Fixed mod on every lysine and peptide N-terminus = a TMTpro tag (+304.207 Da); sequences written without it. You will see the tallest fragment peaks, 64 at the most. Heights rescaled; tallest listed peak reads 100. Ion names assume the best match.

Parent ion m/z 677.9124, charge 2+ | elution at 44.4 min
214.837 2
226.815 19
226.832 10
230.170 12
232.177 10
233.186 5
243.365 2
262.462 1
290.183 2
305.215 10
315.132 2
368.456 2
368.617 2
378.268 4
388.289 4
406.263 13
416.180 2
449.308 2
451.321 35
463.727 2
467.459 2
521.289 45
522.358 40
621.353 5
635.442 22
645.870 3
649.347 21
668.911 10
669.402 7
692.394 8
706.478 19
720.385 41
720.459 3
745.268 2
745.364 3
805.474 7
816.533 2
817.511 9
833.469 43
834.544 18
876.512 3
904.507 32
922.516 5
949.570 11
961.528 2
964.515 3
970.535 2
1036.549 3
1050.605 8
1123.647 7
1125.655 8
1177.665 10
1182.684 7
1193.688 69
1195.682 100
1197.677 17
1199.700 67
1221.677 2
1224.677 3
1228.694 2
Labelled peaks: b2 521.29, b5 833.47, b4 720.39, y2 522.36, y1 451.32, b6 904.51, y3 635.44, b3 649.35, y4 706.48, y5 834.54, b1 406.26, y6 949.57, cleaved tag 305.22, p-H2O++ 668.91, y5-NH3 817.51, a4 692.39, a5 805.47, p-NH3++ 669.40, a3 621.35, a1 378.27, a6 876.51, int(DQA) 315.13
Possible sequences:
1. TDQALAK | 99%
Chemical formula: C47[13C]14H105N11[15N]4O18 | Error: -0.8 ppm | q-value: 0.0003 | Neutral mass: 1353.810 Da

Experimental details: The peptides come from proteins digested with trypsin. Tandem mass spectra were obtained on Orbitrap Fusion Lumos.